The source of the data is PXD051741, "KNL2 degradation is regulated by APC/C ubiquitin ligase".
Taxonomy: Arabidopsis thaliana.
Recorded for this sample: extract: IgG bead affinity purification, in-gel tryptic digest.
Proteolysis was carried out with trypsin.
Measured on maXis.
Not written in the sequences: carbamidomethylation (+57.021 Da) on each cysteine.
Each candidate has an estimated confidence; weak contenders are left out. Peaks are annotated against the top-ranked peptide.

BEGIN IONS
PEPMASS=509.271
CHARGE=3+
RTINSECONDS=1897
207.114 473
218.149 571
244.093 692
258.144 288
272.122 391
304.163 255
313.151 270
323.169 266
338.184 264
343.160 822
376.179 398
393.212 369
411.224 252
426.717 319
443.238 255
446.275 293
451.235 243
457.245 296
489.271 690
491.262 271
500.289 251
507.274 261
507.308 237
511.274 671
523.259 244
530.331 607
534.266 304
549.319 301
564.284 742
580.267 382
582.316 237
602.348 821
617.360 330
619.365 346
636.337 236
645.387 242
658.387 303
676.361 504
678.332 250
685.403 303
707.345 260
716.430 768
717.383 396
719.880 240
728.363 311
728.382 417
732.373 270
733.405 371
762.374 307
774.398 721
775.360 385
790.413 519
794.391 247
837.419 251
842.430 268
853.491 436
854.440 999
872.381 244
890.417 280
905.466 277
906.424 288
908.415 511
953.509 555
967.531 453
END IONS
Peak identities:
ion	m/z
y2	218.149
y6	645.387
y13++	676.361
y7	716.430
y14++	719.880
y8	853.491
y9	967.531
Sequences that fit:
#1 SSDGVLNHANSLLAK | 90%
Calculated monoisotopic mass: 1524.7896 Da
Matched intensity: 13%
Backbone bonds with an ion: 7 of 14
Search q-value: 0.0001
Neutral mass: 1524.791 Da
Order taken from the database: D3-L6, N10-L13, A14-K15